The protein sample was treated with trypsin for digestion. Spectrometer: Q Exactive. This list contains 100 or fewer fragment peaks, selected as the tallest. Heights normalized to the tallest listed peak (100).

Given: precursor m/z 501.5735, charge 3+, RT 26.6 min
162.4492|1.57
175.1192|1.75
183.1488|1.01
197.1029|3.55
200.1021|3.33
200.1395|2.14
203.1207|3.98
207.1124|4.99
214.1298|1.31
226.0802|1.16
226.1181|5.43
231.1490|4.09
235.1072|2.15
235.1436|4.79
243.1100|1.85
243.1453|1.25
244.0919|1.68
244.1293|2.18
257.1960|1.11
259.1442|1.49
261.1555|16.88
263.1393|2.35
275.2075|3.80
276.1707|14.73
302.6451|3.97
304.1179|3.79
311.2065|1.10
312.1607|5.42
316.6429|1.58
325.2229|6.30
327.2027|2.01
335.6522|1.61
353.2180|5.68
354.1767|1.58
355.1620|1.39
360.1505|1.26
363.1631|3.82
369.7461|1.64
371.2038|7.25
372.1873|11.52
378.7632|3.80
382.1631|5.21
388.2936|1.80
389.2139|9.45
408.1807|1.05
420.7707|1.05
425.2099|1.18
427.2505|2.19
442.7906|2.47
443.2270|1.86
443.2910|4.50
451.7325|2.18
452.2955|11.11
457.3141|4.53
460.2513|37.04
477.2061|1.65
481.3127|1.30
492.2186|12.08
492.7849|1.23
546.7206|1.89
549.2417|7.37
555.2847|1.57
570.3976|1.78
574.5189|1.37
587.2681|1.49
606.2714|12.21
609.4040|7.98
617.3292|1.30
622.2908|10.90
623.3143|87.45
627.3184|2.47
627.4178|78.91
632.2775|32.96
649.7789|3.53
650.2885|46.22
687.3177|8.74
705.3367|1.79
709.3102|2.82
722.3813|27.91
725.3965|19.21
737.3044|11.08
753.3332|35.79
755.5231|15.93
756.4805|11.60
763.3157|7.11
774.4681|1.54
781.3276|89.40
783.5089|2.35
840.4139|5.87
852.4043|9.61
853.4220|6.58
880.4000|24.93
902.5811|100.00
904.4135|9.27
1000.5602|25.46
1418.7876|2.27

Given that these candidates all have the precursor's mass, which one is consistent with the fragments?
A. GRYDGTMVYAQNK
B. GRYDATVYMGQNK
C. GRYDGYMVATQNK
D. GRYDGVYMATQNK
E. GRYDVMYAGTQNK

Candidate A: GRYDGTMVYAQNK.

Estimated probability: 99%
Labelled peaks:
- 197.1029: b2-NH3
- 200.1021: int AQ
- 207.1124: int YA-CO
- 214.1298: b2
- 235.1072: int YA
- 235.1436: int VY-CO
- 243.1100: int QN
- 243.1453: y2-H2O
- 244.1293: y2-NH3
- 261.1555: y2
- 263.1393: int VY
- 312.1607: y5++
- 316.6429: b6-H2O++
- 363.1631: int YAQ
- 371.2038: y3-H2O
- 372.1873: y3-NH3
- 382.1631: b7-H2O++
- 389.2139: y3
- 443.2270: y4-NH3
- 460.2513: y4
- 477.2061: int YAQN
- 492.2186: b4
- 549.2417: b5
- 622.2908: a6
- 623.3143: y5
- 632.2775: b6-H2O
- 650.2885: b6
- 722.3813: y6
- 753.3332: a7
- 763.3157: b7-H2O
- 781.3276: b7
- 852.4043: a8
- 853.4220: y7
- 880.4000: b8